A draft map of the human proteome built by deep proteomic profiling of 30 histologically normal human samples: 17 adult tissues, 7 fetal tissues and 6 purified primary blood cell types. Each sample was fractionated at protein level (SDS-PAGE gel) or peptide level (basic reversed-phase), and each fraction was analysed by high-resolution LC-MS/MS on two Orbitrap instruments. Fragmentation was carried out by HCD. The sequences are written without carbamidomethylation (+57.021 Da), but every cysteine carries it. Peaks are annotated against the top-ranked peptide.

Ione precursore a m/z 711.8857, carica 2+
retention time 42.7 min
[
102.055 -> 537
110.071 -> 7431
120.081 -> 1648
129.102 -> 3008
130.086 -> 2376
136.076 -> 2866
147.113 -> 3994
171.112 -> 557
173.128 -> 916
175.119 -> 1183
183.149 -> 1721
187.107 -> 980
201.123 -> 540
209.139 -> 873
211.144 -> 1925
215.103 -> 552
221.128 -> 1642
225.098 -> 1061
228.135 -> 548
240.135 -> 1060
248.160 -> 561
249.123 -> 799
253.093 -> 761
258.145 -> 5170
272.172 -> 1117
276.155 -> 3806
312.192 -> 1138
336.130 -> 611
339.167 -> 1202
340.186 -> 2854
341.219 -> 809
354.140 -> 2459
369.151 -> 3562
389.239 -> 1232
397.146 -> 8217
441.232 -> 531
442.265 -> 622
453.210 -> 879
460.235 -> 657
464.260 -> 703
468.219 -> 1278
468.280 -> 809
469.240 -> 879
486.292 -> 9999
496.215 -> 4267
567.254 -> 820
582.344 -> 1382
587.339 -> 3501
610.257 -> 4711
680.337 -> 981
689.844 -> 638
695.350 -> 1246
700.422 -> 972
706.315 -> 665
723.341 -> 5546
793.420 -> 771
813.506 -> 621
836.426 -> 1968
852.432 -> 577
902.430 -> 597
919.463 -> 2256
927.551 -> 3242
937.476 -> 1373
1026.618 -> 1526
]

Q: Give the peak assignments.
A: 147.113 = y1 +K | 276.155 = y2 +E | 389.239 = y3 +L | 486.292 = y4 +P | 587.339 = y5 +T | 700.422 = y6 +I | 813.506 = y7 +L | 927.551 = y8 +N | 1026.618 = y9 +V | 582.344 = y10++ +H | 397.146 = b3 +[Carbamyl]-TDH | 496.215 = b4 +V | 610.257 = b5 +N | 723.341 = b6 +L | 836.426 = b7 +I | 937.476 = b8 +T | 469.240 = b8++ | 129.102 = y1-H2O | 130.086 = y1-NH3 | 258.145 = y2-H2O | 468.280 = y4-H2O | 706.315 = b6-NH3 | 919.463 = b8-H2O | 460.235 = b8-H2O++ | 369.151 = a3 | 468.219 = a4 | 695.350 = a6 | 183.149 = int PL-CO | 211.144 = int PL | 225.098 = int DH-CO | 228.135 = int NL | 253.093 = int DH | 312.192 = int ITP | 340.186 = int PLE | 341.219 = int NLI | 441.232 = int TPLE | 442.265 = int NLIT | 464.260 = int HVNL | 102.055 = imm E | 110.071 = imm H

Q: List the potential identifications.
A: [Carbamyl]-TDHVNLITPLEK
Conf.: firm